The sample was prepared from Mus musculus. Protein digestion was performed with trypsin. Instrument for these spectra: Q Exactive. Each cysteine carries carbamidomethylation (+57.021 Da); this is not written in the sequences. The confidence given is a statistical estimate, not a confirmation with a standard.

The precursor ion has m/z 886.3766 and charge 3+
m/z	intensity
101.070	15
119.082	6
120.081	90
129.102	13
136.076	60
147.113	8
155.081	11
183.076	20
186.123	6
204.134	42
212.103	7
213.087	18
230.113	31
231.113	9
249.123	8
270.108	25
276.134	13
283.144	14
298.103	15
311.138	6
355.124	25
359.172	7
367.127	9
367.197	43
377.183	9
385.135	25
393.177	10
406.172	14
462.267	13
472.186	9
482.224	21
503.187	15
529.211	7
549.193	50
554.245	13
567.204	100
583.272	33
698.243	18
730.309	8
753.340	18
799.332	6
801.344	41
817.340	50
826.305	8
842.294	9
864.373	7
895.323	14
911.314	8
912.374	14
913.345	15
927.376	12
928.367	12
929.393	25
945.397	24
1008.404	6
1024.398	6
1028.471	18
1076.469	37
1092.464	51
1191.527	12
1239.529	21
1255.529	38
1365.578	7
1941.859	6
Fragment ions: 147.113: y1 +K, 204.134: y2 +G, 367.197: y3 +Y, 482.224: y4 +D, 583.272: y5 +T, 730.309: y6 +M[+15.9949], 817.340: y7 +S, 945.397: y8 +Q, 1092.464: y9 +F, 1255.529: y10 +Y, 183.076: b2 +[-17.0265]-QA, 298.103: b3 +D, 355.124: b4 +G, 567.204: b6 +PD, 698.243: b7 +M, 826.305: b8 +Q, 129.102: y1-H2O, 186.123: y2-H2O, 753.340: y7-CH4SO, 799.332: y7-H2O, 928.367: y8-NH3, 1028.471: y9-CH4SO, 1191.527: y10-CH4SO, 1365.578: y11-H2O, 1941.859: y16-H2O, 549.193: b6-H2O, 895.323: b9-H2O, 1008.404: b10-H2O, 155.081: a2, 270.108: a3, 212.103: int. TQ-H2O, 213.087: int. PD, 230.113: int. TQ, 231.113: int. FT-H2O, 249.123: int. FT, 276.134: int. FQ, 283.144: int. YF-CO, 311.138: int. YF, 359.172: int. FTQ-H2O, 377.183: int. FTQ, 385.135: int. DGPD, 393.177: int. TQY, 472.186: int. PDMQ, 101.070: immonium Q, 120.081: immonium F, 136.076: immonium Y
Sequences that fit: {"[-17.0265]-QADGPDMQSLFTQYFQSM[+15.9949]TDYGK": "confident"}
Elemental formula: C116H165N27O41S2
Explained intensity: 79%
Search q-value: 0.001
From protein: Apolipoprotein A-II (Apoa2, P09813)
Position in protein: 24-46
Taxon: Mus musculus
Precursor neutral mass: 2656.108 Da